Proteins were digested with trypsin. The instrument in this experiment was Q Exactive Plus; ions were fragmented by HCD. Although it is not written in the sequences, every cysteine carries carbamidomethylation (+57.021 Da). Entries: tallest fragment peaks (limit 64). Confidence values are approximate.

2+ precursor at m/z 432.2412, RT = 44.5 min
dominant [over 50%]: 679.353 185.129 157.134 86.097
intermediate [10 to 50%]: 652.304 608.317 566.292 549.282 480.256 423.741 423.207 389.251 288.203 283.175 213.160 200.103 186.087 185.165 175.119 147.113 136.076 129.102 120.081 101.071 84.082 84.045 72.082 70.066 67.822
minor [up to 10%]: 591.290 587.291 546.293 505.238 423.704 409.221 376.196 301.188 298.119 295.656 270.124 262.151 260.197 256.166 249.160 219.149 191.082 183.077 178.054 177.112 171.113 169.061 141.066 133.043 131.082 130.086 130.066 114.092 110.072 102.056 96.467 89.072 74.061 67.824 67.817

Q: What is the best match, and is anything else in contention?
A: ALAQAFSR
Posterior probability: 99%

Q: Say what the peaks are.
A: immonium Q-NH3 (84.05); immonium L/I (86.10); immonium Q (101.07); immonium F (120.08); a2 (157.13); y1 (175.12); b2 (185.13); internal AQ (200.10); b3 (256.17); y2 (262.15); y5-H2O^2+ (295.66); y3 (409.22); y4 (480.26); y5-NH3 (591.29); y5 (608.32); y6 (679.35)

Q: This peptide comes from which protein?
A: glucuronosyltransferase (WBGene00274613, A0A2A6CW14, Pristionchus pacificus), residues 336 to 343.

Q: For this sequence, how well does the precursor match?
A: The calculated m/z is 432.2403, so the error is +2.0 ppm.

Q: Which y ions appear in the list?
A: y1, y2, y3, y4, y5 and y6.